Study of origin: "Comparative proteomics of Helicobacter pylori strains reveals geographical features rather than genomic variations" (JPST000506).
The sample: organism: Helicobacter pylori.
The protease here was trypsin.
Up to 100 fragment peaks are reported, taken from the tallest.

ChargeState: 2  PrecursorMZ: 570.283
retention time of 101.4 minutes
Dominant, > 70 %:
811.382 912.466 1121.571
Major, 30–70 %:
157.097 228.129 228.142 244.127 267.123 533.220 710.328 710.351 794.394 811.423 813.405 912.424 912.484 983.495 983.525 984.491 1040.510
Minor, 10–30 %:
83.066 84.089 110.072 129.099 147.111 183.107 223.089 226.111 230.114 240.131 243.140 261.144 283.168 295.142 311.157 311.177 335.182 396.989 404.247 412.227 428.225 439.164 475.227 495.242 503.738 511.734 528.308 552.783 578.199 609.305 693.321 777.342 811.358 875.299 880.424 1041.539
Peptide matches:
- VGATTTNSFNK: 90%
Formula: C48H78N14O18
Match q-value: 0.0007
Interpreted peaks:
  129.099 a2
  147.111 y1
  157.097 b2
  228.129 b3
  230.114 internal-GAT
  243.140 y2-H2O
  244.127 y2-NH3
  261.144 y2
  311.177 b4-H2O
  412.227 b5-H2O
  495.242 y4
  511.734 y10-H2O++
  609.305 y5
  693.321 y6-NH3
  710.351 y6
  794.394 y7-NH3
  811.382 y7
  912.424 y8
  983.495 y9
  1040.510 y10